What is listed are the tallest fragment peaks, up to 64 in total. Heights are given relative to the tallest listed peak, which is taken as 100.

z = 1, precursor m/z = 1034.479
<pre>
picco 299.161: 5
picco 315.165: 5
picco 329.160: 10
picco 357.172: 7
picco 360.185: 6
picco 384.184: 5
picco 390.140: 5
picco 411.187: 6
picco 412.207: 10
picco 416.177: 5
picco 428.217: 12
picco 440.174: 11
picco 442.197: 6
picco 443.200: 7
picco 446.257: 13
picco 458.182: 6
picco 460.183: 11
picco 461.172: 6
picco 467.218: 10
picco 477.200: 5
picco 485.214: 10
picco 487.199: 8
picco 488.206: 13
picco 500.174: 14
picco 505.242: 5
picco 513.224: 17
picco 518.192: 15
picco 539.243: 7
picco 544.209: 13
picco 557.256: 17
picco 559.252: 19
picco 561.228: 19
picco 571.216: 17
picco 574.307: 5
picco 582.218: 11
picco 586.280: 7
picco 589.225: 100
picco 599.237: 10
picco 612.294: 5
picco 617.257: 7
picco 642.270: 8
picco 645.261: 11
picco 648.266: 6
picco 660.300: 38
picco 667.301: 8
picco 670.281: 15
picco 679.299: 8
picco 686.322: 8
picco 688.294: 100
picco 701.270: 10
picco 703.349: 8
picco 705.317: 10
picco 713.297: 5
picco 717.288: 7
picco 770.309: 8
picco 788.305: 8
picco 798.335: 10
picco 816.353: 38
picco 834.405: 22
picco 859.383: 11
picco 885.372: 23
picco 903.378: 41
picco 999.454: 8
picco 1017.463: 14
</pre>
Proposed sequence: AEMEGAVQSI
Confidence: 99%
Alternative assignments: nothing close
PTMs: none | Chemical formula: C42H71N11O17S | Monoisotopic mass: 1033.4750 Da | Intensity explained: 58% | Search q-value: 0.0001
Assignments: 315.165: int. VQS, 357.172: int. EGAV, 446.257: y4, 461.172: b4, 500.174: b5-H2O, 518.192: b5, 561.228: a6, 571.216: b6-H2O, 574.307: y6, 589.225: b6, 660.300: a7, 670.281: b7-H2O, 686.322: y7-NH3, 688.294: b7, 703.349: y7, 798.335: b8-H2O, 816.353: b8, 834.405: y8, 885.372: b9-H2O, 903.378: b9, 1017.463: p-NH3

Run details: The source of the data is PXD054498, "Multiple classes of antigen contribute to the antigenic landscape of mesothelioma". Taxonomy: Homo sapiens. Conditions of this sample: material: pleural effusion cells; clinical group: epithelioid malignant pleural mesothelioma; extract: HLA class I peptides (W6/32 immunoprecipitation). No digest: the peptides were measured without adding a protease. The experiment used Bruker Daltonics timsTOF series as its mass spectrometer.